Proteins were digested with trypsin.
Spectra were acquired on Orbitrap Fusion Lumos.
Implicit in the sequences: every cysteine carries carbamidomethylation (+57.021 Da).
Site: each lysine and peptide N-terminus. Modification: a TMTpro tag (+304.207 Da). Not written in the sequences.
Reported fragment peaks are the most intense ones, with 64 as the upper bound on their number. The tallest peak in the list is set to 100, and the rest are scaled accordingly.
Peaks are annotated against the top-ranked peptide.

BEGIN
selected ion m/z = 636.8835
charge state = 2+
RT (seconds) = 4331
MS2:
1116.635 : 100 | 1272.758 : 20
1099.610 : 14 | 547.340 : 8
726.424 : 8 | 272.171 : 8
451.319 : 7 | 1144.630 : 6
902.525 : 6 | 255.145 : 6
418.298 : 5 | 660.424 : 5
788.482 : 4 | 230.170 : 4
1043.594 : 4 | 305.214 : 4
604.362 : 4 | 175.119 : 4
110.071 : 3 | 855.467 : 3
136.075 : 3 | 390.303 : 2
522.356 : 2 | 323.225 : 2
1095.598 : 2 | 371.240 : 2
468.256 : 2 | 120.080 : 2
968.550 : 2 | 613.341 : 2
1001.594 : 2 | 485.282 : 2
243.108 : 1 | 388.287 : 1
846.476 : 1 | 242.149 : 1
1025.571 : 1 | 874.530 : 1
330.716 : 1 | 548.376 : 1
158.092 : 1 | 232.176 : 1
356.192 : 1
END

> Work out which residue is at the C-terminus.
R, that is, arginine.

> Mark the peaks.
y1-NH3: 158.092
y1: 175.119
y2-NH3: 255.145
y2: 272.171
intact tag: 305.214
int(LQN): 356.192
y3: 371.240
a1: 390.303
b1: 418.298
y4-NH3: 468.256
y4: 485.282
b2: 547.340
y5: 613.341
b3: 660.424
y6: 726.424
b4: 788.482
y7: 855.467
a5: 874.530
b5: 902.525
b6: 1001.594
parent: 1272.758

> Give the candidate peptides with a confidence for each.
LELQNVPR (very high)

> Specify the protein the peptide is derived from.
tRNA (uracil-5-)-methyltransferase homolog A (Trmt2a, Q8BNV1), residues 65 to 72.

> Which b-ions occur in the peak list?
b1, b2, b3, b4, b5 and b6.

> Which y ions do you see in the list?
y1, y2, y3, y4, y5, y6 and y7.